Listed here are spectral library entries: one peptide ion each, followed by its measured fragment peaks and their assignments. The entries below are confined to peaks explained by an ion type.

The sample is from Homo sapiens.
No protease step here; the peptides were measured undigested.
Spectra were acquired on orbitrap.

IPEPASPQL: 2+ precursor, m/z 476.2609
132.102 491 y1
183.150 157 a2
211.145 163 b2
238.120 273 internal PAS-H2O
242.150 78 y2-H2O
243.135 92 y2-NH3
256.130 447 internal PAS
313.152 65 internal SPQ
324.157 82 internal PEP
340.188 846 b3
353.182 42 internal PASP
357.214 87 y3
385.173 36 internal EPAS
395.194 198 internal PEPA
437.242 46 b4
480.284 90 a5
481.243 100 internal PASPQ
482.226 413 internal PEPAS
508.279 250 b5
567.316 142 a6
577.300 933 b6-H2O
595.311 999 b6
820.423 51 b8
Match confidence: good
Next best: PEPASPQLL (speculative)

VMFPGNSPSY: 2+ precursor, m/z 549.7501
104.053 122 immonium M
120.081 536 immonium F
136.076 833 immonium Y
155.082 59 internal PG
157.097 176 internal SP-CO
182.081 854 y1
185.092 303 internal SP
203.121 976 a2
231.116 999 b2
251.103 72 y2-H2O
269.110 248 y2
269.126 322 internal PGN
356.156 397 internal PGNS
366.165 757 y3
378.184 104 b3
453.200 176 y4
475.232 70 b4
540.242 142 internal PGNSPS
703.306 188 y7-H2O
704.293 141 y7-NH3
721.312 716 y7
733.327 85 b7
868.382 103 y8
Match confidence: firm